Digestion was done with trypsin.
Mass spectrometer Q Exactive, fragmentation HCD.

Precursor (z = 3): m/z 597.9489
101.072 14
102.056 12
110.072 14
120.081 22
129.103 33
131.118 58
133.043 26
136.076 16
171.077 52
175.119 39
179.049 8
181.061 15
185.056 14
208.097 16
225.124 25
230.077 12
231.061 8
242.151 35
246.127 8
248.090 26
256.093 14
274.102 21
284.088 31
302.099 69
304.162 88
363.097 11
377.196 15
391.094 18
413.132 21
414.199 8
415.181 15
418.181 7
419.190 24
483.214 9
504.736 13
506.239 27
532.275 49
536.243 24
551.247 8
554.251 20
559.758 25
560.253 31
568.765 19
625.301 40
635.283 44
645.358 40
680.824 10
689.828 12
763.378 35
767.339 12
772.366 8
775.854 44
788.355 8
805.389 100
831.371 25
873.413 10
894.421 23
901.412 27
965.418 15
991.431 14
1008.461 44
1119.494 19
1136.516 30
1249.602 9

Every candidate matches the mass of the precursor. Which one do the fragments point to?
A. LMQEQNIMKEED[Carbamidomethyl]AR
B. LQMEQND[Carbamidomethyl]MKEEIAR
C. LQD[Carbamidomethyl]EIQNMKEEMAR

Answer C: LQD[Carbamidomethyl]EIQNMKEEMAR.

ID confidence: probable, 90%
Peak annotations:
635.283 → y5
775.854 → y12(2+)
1008.461 → y8
625.301 → y10(2+)
175.119 → y1
242.151 → b2
763.378 → y6
560.253 → y9-NH3(2+)
1136.516 → y9
506.239 → y4
225.124 → b2-NH3
831.371 → y13-NH3(2+)
559.758 → y9-H2O(2+)
894.421 → y7
1119.494 → y9-NH3
568.765 → y9(2+)
377.196 → y3
415.181 → int D[Carbamidomethyl]EI
101.072 → imm. Q
991.431 → y8-NH3
504.736 → y8(2+)
767.339 → y12-NH3(2+)
102.056 → imm. E
689.828 → y11(2+)
680.824 → y11-H2O(2+)
1249.602 → y10
414.199 → b3